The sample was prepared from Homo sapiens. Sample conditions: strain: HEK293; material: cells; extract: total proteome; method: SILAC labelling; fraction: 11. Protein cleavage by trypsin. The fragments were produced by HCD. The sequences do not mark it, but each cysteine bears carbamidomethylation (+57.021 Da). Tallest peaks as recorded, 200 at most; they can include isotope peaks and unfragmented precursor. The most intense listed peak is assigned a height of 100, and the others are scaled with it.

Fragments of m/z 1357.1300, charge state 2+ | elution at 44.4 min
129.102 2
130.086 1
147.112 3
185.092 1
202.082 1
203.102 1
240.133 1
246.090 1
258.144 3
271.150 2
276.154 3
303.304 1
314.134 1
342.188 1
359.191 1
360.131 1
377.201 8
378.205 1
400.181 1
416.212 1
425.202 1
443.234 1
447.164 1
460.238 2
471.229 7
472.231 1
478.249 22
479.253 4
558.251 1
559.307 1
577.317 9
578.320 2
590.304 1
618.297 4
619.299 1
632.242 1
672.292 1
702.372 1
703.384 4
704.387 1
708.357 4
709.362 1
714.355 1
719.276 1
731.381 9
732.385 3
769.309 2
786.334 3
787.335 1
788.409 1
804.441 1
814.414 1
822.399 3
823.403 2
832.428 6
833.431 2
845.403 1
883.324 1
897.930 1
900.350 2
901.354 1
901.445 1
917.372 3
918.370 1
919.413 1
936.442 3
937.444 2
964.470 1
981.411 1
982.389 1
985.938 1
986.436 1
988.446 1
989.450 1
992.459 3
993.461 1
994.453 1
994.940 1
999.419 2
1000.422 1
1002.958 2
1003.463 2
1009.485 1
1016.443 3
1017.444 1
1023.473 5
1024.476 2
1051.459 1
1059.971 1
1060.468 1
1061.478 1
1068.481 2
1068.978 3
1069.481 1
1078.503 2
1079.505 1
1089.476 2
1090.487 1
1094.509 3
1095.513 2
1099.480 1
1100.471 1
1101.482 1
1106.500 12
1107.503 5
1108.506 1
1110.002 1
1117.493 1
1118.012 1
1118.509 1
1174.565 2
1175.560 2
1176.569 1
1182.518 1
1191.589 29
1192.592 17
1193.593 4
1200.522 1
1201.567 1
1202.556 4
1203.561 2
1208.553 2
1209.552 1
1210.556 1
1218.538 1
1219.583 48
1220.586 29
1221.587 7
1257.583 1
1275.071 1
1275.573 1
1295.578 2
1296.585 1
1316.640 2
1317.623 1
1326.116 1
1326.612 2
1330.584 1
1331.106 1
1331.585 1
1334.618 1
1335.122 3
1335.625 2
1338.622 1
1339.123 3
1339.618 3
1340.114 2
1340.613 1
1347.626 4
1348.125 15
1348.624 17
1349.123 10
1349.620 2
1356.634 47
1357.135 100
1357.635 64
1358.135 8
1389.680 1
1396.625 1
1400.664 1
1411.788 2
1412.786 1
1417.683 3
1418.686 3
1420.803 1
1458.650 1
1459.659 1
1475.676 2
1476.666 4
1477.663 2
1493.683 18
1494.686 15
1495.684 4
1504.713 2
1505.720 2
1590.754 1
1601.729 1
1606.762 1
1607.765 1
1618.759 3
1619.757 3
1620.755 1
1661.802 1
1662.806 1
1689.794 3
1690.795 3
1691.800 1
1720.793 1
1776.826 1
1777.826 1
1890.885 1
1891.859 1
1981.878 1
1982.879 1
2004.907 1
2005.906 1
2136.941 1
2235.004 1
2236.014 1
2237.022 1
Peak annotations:
- 147.112: y1
- 276.154: y2
- 377.201: y3
- 478.249: y4
- 577.317: y5
- 708.357: y6
- 822.399: y7
- 936.442: y8
- 1023.473: y9
- 1094.509: y10
- 1208.553: y11
- 1295.578: y12
- 1396.625: y13
- 1493.683: y14
- 1606.762: y15
- 1981.878: y18
- 271.150: b2
- 342.188: b3
- 471.229: b4
- 618.297: b5
- 731.381: b6
- 832.428: b7
- 992.459: b8
- 1106.500: b9
- 1219.583: b10
- 1316.640: b11
- 1417.683: b12
- 1504.713: b13
- 1618.759: b14
- 1689.794: b15
- 845.403: b15++
- 1776.826: b16
- 1890.885: b17
- 2004.907: b18
- 1002.958: b18++
- 1068.481: b19++
- 2235.004: b20
- 1118.012: b20++
- 129.102: y1-H2O
- 130.086: y1-NH3
- 258.144: y2-H2O
- 359.191: y3-H2O
- 460.238: y4-H2O
- 559.307: y5-H2O
- 919.413: y8-NH3
- 1475.676: y14-H2O
- 1476.666: y14-NH3
- 714.355: b6-NH3
- 814.414: b7-H2O
- 1089.476: b9-NH3
- 1201.567: b10-H2O
- 1202.556: b10-NH3
- 1400.664: b12-NH3
- 1601.729: b14-NH3
- 994.453: b18-NH3++
- 1059.971: b19-NH3++
- 1275.071: b23-NH3++
- 443.234: a4
- 590.304: a5
- 703.384: a6
- 964.470: a8
- 1078.503: a9
- 1191.589: a10
- 1389.680: a12
- 1590.754: a14
- 1661.802: a15
- 1347.626: prec-H2O++
- 1348.125: prec-NH3++
- 1356.634: prec++
- 185.092: int(TT-H2O)
- 202.082: int(SN)
- 203.102: int(TT)
- 246.090: int(NM)
- 360.131: int(NNM)
- 400.181: int(PTSN)
- 447.164: int(SNNM)
- 558.251: int(PTSNAS)
- 378.205: y3 isotope
- 472.231: b4 isotope
- 479.253: y4 isotope
- 578.320: y5 isotope
- 619.299: b5 isotope
- 704.387: a6 isotope
- 709.362: y6 isotope
- 732.385: b6 isotope
- 823.403: y7 isotope
- 833.431: b7 isotope
- 937.444: y8 isotope
- 993.461: b8 isotope
- 1003.463: b18++ isotope
- 1024.476: y9 isotope
- 1060.468: b19-NH3++ isotope
- 1068.978: b19++ isotope
- 1069.481: b19++ 2nd isotope
- 1079.505: a9 isotope
- 1090.487: b9-NH3 isotope
- 1095.513: y10 isotope
- 1107.503: b9 isotope
- 1108.506: b9 2nd isotope
- 1118.509: b20++ isotope
- 1192.592: a10 isotope
- 1193.593: a10 2nd isotope
- 1203.561: b10-NH3 isotope
- 1209.552: y11 isotope
- 1210.556: y11 2nd isotope
- 1220.586: b10 isotope
- 1221.587: b10 2nd isotope
- 1275.573: b23-NH3++ isotope
- 1296.585: y12 isotope
- 1348.624: prec-NH3++ isotope
- 1349.123: prec-NH3++ 2nd isotope
- 1349.620: prec-NH3++ 3rd isotope
- 1357.135: prec++ isotope
- 1357.635: prec++ 2nd isotope
- 1358.135: prec++ 3rd isotope
- 1418.686: b12 isotope
- 1477.663: y14-NH3 isotope
- 1494.686: y14 isotope
- 1495.684: y14 2nd isotope
- 1505.720: b13 isotope
- 1607.765: y15 isotope
- 1619.757: b14 isotope
- 1620.755: b14 2nd isotope
- 1662.806: a15 isotope
- 1690.795: b15 isotope
- 1691.800: b15 2nd isotope
- 1777.826: b16 isotope
- 1982.879: y18 isotope
- 2005.906: b18 isotope
- 2236.014: b20 isotope
- 2237.022: b20 2nd isotope
Likeliest peptide: RNAEFLTCNIPTSNASNNMVTTEK as its M+1 isotope
Estimated probability: 90%
Close rivals: none found
Mods: only the fixed ones | Calculated monoisotopic mass: 2711.2643 Da | From protein: Double-stranded RNA-specific adenosine deaminase (ADAR, P55265)